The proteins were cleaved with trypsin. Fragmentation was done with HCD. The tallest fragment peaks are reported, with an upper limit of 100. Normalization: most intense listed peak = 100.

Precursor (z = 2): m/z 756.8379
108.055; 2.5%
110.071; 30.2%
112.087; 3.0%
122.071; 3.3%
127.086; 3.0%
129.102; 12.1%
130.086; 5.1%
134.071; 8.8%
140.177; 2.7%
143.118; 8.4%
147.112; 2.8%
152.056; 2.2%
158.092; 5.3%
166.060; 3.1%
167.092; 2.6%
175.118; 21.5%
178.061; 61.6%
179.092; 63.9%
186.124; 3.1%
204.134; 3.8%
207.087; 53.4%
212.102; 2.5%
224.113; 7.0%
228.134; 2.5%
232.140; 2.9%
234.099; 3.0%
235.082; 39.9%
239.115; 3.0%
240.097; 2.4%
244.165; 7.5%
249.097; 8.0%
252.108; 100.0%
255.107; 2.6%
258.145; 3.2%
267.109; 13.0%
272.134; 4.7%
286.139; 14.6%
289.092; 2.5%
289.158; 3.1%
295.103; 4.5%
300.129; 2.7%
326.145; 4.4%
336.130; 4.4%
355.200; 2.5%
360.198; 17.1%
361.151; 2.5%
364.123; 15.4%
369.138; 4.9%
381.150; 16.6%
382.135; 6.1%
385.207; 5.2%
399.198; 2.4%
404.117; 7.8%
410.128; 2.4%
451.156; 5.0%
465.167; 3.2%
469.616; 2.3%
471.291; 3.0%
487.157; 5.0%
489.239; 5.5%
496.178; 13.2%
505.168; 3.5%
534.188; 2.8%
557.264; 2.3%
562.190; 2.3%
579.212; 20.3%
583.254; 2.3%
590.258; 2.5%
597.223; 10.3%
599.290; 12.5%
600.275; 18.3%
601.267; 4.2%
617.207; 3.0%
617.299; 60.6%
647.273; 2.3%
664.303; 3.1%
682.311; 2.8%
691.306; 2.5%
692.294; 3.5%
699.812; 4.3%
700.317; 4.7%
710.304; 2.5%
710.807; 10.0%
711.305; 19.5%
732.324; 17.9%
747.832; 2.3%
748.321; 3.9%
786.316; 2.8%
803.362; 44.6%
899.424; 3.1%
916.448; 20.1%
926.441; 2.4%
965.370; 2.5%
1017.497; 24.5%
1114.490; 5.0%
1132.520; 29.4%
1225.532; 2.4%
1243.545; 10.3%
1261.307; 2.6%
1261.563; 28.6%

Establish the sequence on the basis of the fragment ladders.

Precursor: m/z 756.8379; charge: 2+; neutral mass: 1511.661 Da.

Start at 19.018 (water plus a proton) and follow the y series from the C-terminus:
y1 175.118: +156.100 = R
y2 289.158: +114.040 = N
y3 360.198: +71.040 = A
y4 489.239: +129.041 = E
y5 617.299: +128.060 = Q
y6 732.324: +115.025 = D
y7 803.362: +71.038 = A
y8 916.448: +113.086 = L/I
y9 1017.497: +101.049 = T
y10 1132.520: +115.023 = D
y11 1261.563: +129.043 = E
Difference between MH+ and the last y ion: 251.11 = a mass that would fit H + N

Take a proton (1.007) as the start and read the b series from the N-terminus:
b2 252.108: +251.101 = a mass that would fit H + N
b3 381.150: +129.042 = E
b4 496.178: +115.028 = D
b5 597.223: +101.045 = T
b6 710.304: +113.081 = L/I

Reading, N- to C-terminus: [gap 251.101]EDTLADQEANR (unresolved stretches are given as masses). Read L as L or I.

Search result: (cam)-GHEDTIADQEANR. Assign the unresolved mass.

The gap of 251.101 is (cam)-GH, calculated 251.102.
Whole peptide: calculated 1511.660 Da, measured 1511.661.

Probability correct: 0.85
What each peak is:
  175.12 y1 +R
  289.16 y2 +N
  360.20 y3 +A
  489.24 y4 +E
  617.30 y5 +Q
  732.32 y6 +D
  803.36 y7 +A
  916.45 y8 +I
  1017.50 y9 +T
  1132.52 y10 +D
  1261.56 y11 +E
  699.81 y12 2+ +H
  252.11 b2 +(cam)-GH
  381.15 b3 +E
  496.18 b4 +D
  597.22 b5 +T
  710.30 b6 +I
  158.09 y1-NH3
  272.13 y2-NH3
  599.29 y5-H2O
  600.28 y5-NH3
  899.42 y8-NH3
  1243.55 y11-H2O
  691.31 y12-NH3 2+
  234.10 b2-H2O
  579.21 b5-H2O
  692.29 b6-H2O
  224.11 a2
  682.31 a6
  747.83 prec-H2O 2+
  748.32 prec-NH3 2+
  239.12 int(HE-CO)
  249.10 int(HE-H2O)
  267.11 int(HE)
  364.12 int(HED-H2O)
  382.14 int(HED)
  110.07 imm H
  112.09 imm R-NH3
  700.32 y12 2+ iso1